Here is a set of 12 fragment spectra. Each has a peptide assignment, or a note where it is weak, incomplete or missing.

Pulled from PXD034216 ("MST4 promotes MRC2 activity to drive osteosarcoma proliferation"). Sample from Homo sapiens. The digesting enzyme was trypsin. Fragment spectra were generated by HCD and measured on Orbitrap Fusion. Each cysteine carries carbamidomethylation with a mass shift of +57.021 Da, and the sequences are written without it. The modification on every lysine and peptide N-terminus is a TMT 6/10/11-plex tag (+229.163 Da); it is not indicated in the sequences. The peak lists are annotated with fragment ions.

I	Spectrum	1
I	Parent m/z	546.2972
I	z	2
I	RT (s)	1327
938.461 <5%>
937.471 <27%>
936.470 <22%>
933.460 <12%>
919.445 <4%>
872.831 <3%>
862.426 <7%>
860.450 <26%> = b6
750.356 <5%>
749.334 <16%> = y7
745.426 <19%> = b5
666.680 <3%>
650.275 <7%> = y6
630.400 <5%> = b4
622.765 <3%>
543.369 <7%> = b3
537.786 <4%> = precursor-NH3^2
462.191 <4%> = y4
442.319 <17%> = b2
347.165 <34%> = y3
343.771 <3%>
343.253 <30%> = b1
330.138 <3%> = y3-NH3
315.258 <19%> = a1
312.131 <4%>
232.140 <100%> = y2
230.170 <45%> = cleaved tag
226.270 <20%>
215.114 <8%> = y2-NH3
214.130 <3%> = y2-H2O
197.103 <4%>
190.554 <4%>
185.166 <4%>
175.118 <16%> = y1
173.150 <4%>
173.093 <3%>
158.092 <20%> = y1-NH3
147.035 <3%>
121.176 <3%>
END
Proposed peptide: IVTSDDGR (prob. 99%)

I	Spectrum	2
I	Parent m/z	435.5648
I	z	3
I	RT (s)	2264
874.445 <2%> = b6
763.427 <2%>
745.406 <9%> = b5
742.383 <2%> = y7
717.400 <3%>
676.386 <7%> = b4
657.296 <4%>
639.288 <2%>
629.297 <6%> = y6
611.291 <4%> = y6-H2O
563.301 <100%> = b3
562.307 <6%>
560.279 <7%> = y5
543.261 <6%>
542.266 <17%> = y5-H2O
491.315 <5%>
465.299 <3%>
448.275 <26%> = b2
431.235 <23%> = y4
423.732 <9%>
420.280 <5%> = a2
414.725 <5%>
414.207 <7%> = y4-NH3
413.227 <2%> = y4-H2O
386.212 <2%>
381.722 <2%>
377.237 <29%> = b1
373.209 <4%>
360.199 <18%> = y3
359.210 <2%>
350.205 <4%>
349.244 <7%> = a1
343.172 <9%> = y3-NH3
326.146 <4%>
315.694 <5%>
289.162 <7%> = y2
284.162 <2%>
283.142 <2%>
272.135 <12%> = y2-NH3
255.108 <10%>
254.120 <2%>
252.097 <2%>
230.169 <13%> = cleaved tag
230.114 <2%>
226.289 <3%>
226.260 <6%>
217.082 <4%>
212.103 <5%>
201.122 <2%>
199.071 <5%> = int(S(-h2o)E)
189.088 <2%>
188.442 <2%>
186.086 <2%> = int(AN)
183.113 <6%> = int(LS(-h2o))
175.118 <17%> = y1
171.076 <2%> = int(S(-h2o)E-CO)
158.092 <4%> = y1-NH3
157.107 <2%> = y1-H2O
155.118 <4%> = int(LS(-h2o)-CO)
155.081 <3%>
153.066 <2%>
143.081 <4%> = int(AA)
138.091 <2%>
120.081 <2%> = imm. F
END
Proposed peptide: FADLS(-h2o)EAANR (prob. 85%)

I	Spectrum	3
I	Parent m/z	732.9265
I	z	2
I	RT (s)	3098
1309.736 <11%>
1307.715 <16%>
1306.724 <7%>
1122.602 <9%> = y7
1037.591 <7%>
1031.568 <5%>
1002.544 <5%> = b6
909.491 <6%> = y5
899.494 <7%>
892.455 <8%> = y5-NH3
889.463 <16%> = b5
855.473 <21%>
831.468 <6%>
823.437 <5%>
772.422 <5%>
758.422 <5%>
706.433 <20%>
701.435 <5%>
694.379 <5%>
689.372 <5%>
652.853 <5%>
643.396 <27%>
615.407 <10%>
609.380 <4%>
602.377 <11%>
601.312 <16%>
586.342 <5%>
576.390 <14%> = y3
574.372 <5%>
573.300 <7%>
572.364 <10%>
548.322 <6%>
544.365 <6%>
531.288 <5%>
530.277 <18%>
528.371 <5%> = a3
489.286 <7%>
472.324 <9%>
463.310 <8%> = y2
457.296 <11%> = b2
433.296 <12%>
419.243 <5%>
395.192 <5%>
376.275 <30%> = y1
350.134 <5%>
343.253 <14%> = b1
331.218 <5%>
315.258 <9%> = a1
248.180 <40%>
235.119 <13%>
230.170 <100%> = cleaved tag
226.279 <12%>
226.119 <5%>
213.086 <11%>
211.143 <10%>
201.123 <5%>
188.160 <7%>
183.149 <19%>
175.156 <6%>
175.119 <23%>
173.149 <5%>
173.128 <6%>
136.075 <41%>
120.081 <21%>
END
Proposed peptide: LNVW(diox)DLSK (prob. 85%)

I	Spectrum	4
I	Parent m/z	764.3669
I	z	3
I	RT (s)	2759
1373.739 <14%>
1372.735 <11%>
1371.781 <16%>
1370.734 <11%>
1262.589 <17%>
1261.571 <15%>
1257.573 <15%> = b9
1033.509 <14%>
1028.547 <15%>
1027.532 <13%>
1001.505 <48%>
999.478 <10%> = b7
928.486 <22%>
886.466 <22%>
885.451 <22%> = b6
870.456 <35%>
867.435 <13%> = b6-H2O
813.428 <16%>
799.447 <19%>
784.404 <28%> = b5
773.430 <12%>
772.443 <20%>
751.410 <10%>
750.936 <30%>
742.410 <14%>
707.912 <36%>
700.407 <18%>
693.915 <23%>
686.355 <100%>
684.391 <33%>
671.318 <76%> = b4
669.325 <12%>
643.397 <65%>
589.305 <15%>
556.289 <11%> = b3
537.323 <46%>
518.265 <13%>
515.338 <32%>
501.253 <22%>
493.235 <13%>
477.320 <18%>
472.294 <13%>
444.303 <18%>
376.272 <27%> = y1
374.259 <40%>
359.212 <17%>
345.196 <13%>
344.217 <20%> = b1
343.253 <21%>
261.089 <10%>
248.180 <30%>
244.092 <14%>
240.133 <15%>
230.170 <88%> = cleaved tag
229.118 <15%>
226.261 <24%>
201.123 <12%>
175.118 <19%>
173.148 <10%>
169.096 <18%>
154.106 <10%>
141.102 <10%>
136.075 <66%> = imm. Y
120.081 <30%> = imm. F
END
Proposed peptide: NPDDITNEEYGEFCK picked at isotope +2 (prob. 99%)

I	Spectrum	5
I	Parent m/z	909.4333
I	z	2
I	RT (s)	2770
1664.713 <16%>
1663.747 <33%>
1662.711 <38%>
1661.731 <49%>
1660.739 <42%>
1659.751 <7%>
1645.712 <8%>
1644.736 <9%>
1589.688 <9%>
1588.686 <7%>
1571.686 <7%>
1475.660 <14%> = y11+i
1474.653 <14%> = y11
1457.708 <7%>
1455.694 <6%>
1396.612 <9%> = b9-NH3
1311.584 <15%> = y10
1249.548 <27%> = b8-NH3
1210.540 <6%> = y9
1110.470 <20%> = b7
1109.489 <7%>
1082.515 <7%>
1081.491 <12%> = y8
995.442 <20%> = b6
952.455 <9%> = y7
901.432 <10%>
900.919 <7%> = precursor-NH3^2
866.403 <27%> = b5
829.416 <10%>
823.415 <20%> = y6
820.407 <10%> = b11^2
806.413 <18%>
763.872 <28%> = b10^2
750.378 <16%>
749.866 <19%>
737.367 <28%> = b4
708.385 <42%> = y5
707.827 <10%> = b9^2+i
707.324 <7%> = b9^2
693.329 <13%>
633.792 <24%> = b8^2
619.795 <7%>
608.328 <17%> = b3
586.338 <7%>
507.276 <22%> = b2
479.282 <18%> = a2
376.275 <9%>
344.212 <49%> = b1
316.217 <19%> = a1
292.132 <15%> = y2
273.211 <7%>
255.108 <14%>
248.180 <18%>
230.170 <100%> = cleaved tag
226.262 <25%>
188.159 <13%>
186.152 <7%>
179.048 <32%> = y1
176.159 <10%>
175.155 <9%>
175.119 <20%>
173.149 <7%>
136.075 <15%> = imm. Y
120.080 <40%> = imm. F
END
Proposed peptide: NYTEEEDRFLIC (prob. 99%)

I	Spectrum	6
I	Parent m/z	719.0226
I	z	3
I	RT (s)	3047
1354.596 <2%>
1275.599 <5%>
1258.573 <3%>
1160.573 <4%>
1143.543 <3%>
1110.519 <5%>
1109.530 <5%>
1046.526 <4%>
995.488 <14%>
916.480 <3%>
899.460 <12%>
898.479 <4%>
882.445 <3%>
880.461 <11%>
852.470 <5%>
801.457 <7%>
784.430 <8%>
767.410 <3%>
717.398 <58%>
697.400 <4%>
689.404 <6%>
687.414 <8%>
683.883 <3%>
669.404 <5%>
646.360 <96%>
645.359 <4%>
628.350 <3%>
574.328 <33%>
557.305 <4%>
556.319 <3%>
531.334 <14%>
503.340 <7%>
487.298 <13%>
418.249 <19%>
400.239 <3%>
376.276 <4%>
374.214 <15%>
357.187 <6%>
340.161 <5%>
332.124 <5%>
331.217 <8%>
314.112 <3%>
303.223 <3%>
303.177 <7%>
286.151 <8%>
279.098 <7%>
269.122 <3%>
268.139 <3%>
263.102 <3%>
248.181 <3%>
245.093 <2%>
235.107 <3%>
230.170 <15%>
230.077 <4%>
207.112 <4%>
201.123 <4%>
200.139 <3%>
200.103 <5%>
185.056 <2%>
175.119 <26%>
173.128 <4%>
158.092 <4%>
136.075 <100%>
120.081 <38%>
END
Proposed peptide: no peptide assigned

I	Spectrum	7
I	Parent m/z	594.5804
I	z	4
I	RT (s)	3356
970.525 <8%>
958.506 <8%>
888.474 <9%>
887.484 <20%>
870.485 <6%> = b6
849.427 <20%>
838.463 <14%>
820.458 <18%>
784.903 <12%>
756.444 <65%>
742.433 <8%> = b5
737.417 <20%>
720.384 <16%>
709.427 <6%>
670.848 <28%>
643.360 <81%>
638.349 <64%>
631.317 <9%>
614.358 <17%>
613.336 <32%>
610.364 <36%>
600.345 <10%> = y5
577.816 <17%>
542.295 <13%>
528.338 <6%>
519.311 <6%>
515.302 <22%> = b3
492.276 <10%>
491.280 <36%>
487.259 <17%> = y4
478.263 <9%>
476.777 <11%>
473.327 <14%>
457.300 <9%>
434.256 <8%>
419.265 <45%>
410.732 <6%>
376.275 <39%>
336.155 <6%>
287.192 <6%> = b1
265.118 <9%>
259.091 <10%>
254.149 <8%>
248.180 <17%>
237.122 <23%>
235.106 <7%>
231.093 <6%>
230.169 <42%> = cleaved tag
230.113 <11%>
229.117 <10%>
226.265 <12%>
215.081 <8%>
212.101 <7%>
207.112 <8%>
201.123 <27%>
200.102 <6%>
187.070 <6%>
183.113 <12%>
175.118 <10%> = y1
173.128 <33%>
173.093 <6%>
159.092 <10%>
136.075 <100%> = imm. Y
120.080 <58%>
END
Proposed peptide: GIDVQQVSLVINYDLPTNR picked at isotope +2 (prob. 70%)

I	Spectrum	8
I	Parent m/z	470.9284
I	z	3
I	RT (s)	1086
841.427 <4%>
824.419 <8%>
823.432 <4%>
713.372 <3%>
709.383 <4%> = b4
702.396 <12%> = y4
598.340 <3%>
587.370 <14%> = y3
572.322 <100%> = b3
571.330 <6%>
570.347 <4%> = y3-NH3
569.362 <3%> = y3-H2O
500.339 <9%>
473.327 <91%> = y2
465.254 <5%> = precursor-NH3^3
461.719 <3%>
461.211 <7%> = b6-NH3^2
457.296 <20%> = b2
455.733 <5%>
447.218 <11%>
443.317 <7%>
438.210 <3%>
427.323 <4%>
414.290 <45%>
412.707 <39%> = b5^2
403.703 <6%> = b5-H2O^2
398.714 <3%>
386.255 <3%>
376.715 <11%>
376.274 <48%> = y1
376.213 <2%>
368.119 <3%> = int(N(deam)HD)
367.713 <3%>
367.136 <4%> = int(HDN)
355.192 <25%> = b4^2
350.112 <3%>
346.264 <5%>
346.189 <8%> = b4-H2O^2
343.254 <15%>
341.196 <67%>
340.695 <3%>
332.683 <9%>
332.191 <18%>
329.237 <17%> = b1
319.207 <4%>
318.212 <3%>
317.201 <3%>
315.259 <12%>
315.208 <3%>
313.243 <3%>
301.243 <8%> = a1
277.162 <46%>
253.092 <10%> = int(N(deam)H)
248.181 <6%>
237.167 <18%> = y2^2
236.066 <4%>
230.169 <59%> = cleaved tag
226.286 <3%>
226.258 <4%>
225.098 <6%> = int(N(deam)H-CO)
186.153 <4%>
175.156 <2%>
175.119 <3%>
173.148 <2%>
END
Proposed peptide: VQN(deam)HDNPK (prob. 99%)

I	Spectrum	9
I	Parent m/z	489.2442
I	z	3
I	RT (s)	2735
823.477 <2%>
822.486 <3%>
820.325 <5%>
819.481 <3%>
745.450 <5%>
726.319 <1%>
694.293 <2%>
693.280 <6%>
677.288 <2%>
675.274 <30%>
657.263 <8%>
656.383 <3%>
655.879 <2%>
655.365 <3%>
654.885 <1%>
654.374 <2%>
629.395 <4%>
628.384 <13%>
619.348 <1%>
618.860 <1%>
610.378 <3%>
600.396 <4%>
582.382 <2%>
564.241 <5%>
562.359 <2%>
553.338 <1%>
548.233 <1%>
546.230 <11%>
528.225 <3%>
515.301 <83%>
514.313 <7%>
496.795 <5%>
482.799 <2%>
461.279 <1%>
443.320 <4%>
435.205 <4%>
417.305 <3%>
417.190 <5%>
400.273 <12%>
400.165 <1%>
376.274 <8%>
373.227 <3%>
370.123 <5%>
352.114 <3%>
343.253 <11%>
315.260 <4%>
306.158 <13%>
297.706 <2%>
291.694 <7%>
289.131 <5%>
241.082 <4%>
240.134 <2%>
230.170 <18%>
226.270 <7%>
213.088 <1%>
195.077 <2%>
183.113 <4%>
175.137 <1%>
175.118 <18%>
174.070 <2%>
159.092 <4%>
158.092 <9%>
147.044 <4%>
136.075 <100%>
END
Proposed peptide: unknown

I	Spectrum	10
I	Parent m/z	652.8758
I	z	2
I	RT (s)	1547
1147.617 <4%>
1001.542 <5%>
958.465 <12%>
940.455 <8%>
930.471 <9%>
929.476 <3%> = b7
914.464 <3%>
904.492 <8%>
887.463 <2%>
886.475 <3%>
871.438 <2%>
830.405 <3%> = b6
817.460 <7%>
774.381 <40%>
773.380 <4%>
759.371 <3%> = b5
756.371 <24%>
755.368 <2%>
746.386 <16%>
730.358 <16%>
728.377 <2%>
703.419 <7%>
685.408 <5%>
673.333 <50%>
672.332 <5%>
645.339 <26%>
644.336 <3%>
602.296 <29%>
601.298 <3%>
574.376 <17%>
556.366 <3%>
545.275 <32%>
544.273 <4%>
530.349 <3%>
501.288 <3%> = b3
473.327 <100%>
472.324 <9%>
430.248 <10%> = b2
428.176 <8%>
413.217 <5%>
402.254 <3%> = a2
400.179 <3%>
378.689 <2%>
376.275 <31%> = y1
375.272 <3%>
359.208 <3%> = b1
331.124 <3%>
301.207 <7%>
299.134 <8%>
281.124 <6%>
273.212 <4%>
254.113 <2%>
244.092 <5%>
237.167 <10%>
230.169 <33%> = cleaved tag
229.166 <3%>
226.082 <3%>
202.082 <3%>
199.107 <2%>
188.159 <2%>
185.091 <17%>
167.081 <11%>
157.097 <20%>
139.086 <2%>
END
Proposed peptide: EAAQ(deam)EAVK (prob. 60%)

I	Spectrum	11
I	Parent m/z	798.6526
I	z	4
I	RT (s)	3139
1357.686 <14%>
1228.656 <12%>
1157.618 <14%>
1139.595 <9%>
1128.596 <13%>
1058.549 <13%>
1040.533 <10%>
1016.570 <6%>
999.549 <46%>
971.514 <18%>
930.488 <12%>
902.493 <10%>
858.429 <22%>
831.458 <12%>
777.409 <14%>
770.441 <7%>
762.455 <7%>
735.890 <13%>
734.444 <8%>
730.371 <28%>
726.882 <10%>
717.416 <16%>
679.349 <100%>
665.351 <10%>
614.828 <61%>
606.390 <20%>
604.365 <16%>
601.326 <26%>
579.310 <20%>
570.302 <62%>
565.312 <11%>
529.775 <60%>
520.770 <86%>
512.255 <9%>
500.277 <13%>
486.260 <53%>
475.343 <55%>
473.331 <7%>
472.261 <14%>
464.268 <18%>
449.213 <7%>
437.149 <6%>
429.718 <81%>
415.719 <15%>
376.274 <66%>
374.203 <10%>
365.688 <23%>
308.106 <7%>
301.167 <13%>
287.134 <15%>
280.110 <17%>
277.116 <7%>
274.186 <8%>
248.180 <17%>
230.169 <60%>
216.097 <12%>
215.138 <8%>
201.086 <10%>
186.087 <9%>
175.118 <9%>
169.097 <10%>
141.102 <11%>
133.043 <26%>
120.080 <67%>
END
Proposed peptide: no reliable match

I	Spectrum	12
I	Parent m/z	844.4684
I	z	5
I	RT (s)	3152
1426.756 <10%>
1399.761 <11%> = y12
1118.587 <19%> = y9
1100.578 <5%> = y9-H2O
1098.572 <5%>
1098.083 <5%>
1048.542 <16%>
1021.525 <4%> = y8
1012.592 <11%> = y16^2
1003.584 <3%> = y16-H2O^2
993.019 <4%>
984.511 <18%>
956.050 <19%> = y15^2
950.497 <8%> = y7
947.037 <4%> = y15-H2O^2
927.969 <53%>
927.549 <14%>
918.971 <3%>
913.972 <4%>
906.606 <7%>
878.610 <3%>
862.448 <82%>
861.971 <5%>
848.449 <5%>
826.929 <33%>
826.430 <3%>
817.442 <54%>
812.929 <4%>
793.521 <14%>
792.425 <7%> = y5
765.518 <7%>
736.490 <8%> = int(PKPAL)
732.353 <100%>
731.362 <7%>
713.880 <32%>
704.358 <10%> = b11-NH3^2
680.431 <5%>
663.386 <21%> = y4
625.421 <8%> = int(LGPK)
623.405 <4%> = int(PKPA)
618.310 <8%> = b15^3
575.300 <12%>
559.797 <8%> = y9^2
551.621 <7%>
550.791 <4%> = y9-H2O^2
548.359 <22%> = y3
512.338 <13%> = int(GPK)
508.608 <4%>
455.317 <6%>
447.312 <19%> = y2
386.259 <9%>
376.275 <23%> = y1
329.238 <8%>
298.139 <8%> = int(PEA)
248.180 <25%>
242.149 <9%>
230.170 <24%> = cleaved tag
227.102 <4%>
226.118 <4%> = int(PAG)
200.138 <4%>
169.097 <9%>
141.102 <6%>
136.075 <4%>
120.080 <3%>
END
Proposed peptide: ARVHVSEEGTEPEAMLQVLGPKPALPAGTEDTAK picked at isotope +2 (prob. 90%)